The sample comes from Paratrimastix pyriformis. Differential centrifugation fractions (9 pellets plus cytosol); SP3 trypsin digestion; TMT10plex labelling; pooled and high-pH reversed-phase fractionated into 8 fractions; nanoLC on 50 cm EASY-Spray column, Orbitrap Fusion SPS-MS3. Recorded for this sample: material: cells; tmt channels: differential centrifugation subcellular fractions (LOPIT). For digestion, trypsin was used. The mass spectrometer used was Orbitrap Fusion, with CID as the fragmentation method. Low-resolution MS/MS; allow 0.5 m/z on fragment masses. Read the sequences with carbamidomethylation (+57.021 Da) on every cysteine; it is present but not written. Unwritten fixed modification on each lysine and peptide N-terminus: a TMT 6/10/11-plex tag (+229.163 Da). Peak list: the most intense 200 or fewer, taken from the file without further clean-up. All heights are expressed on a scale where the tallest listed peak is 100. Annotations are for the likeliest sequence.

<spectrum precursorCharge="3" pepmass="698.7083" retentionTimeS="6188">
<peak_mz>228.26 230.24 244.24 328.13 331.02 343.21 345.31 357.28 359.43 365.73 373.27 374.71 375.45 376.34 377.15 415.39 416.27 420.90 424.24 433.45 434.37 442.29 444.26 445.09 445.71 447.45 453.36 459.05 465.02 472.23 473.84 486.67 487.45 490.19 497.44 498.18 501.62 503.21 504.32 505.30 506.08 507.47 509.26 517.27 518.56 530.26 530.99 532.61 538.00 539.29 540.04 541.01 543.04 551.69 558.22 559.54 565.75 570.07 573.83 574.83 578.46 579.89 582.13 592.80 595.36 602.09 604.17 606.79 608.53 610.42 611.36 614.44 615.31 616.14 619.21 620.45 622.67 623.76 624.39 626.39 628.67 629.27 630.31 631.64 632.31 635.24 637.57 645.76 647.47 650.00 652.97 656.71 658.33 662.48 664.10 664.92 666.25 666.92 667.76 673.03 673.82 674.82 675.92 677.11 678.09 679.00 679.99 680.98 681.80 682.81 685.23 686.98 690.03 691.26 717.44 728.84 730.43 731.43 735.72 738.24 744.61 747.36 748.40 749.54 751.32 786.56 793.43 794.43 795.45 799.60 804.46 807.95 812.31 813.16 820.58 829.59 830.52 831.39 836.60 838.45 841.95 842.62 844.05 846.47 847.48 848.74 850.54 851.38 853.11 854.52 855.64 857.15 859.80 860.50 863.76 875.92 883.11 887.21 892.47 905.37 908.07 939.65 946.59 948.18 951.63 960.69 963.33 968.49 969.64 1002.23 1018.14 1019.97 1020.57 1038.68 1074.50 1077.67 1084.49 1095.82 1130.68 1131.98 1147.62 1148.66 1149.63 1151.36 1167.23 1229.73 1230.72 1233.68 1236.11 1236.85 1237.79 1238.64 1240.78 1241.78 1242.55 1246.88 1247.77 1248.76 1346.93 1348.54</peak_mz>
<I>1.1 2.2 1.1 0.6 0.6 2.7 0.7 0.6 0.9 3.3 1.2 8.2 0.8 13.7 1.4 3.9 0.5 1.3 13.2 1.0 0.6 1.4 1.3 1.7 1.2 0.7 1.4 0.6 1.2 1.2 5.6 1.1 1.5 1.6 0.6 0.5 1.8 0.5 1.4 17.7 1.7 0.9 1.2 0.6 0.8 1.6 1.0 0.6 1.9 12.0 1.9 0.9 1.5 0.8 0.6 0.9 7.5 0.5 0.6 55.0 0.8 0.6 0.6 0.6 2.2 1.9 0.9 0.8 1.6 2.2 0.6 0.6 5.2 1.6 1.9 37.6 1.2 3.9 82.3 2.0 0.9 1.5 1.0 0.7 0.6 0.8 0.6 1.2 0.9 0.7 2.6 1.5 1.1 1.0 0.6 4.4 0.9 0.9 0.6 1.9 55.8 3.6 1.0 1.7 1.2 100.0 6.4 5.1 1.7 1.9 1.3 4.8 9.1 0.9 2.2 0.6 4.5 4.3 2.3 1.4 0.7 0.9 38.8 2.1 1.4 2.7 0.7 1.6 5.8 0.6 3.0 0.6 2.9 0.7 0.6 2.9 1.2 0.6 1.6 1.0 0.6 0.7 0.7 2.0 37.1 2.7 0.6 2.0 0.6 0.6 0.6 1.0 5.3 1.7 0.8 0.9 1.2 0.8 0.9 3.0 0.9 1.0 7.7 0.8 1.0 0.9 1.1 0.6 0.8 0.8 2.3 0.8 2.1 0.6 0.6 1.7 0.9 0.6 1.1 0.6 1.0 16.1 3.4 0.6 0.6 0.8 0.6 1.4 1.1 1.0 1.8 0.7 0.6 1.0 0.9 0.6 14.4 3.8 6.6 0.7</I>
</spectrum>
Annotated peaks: b1 343.21, y4^2 374.71, y1 376.34, y1 iso1 377.15, y5^2 424.24, y6^2 473.84, y2 505.30, b8^2 539.29, b9^2 574.83, y9^2 595.36, y3 620.45, b10^2 624.39, b11-H2O^2 664.92, b11^2 673.82, y4-H2O 730.43, y4 748.40, y4 iso1 749.54, b13^2 795.45, b5 804.46, y5-H2O 829.59, y5-H2O iso1 830.52, y5 847.48, b6 905.37, y6 946.59, b7 1020.57, b9 1148.66, b9 iso1 1149.63, b10 1247.77, b10 iso1 1248.76, b11 1346.93
Proposed peptide: LFEANTDGAVVQDEK (confidence 99%)
Monoisotopic mass: 2093.1046 Da
Precursor error: -0.8 ppm
Explained intensity: 58%
Backbone bonds with an ion: 11 of 14
From protein: Nucleolar protein 56 (PAPYR_10545, A0ABQ8UBD6)
Residues: 832-846
Protein's organism: Paratrimastix pyriformis
Stretches of unproven order: F2-N5